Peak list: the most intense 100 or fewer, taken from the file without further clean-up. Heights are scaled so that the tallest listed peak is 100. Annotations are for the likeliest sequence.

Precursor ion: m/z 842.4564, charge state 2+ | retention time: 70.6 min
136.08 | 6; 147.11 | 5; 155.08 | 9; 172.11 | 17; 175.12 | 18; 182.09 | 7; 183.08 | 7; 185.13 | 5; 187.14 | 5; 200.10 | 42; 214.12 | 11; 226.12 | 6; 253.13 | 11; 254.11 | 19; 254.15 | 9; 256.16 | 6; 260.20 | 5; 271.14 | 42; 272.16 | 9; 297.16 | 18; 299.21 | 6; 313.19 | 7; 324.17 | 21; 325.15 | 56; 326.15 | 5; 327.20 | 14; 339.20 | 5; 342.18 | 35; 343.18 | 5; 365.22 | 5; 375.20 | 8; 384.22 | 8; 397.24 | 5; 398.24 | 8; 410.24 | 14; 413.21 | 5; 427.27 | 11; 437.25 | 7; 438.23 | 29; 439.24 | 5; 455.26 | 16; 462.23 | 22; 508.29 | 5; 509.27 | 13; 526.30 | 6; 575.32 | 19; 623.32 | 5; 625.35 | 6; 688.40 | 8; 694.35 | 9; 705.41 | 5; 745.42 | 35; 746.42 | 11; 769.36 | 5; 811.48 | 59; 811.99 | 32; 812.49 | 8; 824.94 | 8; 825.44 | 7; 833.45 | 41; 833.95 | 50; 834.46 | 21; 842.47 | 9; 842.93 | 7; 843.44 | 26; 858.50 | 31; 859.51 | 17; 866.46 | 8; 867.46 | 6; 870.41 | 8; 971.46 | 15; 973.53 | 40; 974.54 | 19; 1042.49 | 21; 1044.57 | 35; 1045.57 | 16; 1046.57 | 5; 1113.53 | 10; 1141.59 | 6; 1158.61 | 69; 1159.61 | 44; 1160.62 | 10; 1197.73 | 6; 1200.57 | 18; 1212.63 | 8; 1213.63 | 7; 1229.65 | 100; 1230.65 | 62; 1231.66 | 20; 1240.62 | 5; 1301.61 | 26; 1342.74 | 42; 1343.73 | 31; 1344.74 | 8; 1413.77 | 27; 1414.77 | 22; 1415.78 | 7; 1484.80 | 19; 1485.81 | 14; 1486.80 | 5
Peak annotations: y1+ +R = 175.12; y3+ +AE = 375.20; y4+ +S = 462.23; y5+ +L = 575.32; y6+ +L = 688.40; y7+ +G = 745.42; y8+ +L = 858.50; y9+ +D = 973.53; y10+ +A = 1044.57; y11+ +N = 1158.61; y12+ +A = 1229.65; y13+ +L = 1342.74; y14+ +A = 1413.77; y15+ +A = 1484.80; b2+ +QA = 200.10; b3+ +A = 271.14; b4+ +A = 342.18; b5+ +L = 455.26; b6+ +A = 526.30; y11-NH3+ = 1141.59; y12-NH3+ = 1212.63; b2-H2O+ = 182.09; b2-NH3+ = 183.08; b3-H2O+ = 253.13; b3-NH3+ = 254.11; b4-H2O+ = 324.17; b4-NH3+ = 325.15; b5-H2O+ = 437.25; b5-NH3+ = 438.23; b6-H2O+ = 508.29; b6-NH3+ = 509.27; b7-NH3+ = 623.32; b8-NH3+ = 694.35; a2+ = 172.11; a5+ = 427.27; prec-H2O++ = 833.45; AL internal = 185.13; AAA internal = 214.12; LSA-H2O internal = 254.15; AAL internal = 256.16; LSA internal = 272.16; AAAL internal = 327.20; b4-NH3+ iso1 = 326.15; b4+ iso1 = 343.18; b5-NH3+ iso1 = 439.24; y7+ iso1 = 746.42; prec-H2O++ iso1 = 833.95; prec-H2O++ iso2 = 834.46; y8+ iso1 = 859.51; y9+ iso1 = 974.54; y10+ iso1 = 1045.57; y10+ iso2 = 1046.57; y11+ iso1 = 1159.61; y11+ iso2 = 1160.62; y12-NH3+ iso1 = 1213.63; y12+ iso1 = 1230.65; y12+ iso2 = 1231.66; y13+ iso1 = 1343.73; y13+ iso2 = 1344.74; y14+ iso1 = 1414.77; y14+ iso2 = 1415.78; y15+ iso1 = 1485.81; y15+ iso2 = 1486.80
Match: QAAALANADLGLLSAER
Probability: 99%
Modified residues: none | Monoisotopic mass: 1682.8951 Da | Matched intensity: 76% | Bonds covered: 14 of 16 | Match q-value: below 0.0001 | From protein: Aspartate ammonia-lyase (Pden_0939, A1B0K6) | Measured neutral mass: 1682.898 Da

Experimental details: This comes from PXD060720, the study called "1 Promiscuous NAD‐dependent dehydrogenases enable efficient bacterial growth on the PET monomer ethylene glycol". This one is from Paracoccus denitrificans SD1. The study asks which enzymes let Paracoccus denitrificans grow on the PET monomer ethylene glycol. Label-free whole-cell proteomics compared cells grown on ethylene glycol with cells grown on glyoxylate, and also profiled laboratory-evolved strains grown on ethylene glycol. Proteins were proteolysed with trypsin. Which instrument and fragmentation? Orbitrap Exploris 480 and HCD.